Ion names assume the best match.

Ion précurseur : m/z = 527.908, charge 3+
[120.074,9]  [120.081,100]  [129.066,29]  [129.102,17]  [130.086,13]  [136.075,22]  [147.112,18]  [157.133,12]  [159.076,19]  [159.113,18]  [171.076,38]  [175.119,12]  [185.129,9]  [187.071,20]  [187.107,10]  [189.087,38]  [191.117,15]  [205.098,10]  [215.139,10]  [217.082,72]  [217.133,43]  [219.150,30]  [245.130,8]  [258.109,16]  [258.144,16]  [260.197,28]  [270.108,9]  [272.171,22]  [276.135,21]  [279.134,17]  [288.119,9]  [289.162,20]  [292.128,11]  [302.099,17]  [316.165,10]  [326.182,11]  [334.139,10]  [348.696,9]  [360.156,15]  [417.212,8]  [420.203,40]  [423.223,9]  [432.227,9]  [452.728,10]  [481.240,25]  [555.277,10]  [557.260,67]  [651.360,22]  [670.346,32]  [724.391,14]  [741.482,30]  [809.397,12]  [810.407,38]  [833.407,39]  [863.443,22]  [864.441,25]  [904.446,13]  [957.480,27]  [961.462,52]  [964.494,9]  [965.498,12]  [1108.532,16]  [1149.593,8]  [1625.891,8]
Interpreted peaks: 175.119: y1, 289.162: y3, 420.203: y4, 557.260: y5, 279.134: y5++, 670.346: y6, 833.407: y7, 417.212: y7++, 904.446: y8, 452.728: y8++, 961.462: y9, 481.240: y9++, 1108.532: y10, 217.082: b2, 288.119: b3, 270.108: b3-H2O, 189.087: a2, 129.066: internal-GA, 159.076: internal-DA-CO, 187.071: internal-DA, 205.098: internal-FG, 258.109: internal-ADA, 276.135: internal-AFG, 292.128: internal-GAY, 302.099: internal-DAD, 334.139: internal-DAF, 120.081: immonium F, 136.075: immonium Y
Possible identities:
* TDADAFGAYLHMGGR, 0.99
PTMs: none | Monoisotopic mass: 1580.7042 Da | Explained intensity: 55% | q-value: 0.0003 | Stretches of unproven order: T1-D2, D4-A5

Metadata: Peptides were generated by digestion with trypsin. Run on Q Exactive HF, fragmented with HCD.